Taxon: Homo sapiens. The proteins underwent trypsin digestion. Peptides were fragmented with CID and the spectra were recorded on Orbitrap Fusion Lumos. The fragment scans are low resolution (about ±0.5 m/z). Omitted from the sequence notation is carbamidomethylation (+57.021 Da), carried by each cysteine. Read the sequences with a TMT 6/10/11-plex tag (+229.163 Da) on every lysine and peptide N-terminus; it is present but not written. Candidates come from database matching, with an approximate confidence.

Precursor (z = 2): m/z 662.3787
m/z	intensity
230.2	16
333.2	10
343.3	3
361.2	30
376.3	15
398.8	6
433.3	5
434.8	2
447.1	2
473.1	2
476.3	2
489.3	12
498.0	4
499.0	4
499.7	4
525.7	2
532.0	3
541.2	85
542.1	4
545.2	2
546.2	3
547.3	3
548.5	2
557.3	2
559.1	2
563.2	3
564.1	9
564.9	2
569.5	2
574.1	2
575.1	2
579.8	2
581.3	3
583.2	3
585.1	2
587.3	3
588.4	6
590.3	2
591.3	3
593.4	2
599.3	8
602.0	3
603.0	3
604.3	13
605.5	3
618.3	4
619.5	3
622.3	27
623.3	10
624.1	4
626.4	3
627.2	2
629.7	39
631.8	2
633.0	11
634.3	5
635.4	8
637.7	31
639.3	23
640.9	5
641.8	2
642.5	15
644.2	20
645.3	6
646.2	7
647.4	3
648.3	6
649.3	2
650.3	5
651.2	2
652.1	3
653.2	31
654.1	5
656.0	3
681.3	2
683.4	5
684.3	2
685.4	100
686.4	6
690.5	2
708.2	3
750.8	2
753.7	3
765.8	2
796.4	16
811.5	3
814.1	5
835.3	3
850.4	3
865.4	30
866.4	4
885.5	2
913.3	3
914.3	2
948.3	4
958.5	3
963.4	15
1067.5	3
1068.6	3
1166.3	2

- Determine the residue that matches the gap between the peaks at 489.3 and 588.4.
  That is a gap of 99.1, so it matches valine (V) (residue mass 99.1).

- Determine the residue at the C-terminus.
  K (lysine).

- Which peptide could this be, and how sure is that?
  MPT[+79.9663]PVIK
Match probability: 0.99
Competing matches: none found

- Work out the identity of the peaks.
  {"a1": 333.2, "b1": 361.2, "y1": 376.3, "y2": 489.3, "b3-H3PO4": 541.2, "b3-H3PO4 isotope": 542.1, "y3": 588.4, "b3": 639.3, "p-H2O++": 653.2, "y4": 685.4, "y4 isotope": 686.4, "b5": 835.3, "b6-H3PO4": 850.4, "y6-H3PO4": 865.4, "b6": 948.3, "y6": 963.4}

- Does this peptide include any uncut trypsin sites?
  No missed sites.

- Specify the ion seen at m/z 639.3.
  Identity of m/z 639.3: b3 - the first 3 residues (MPT), charge 1+.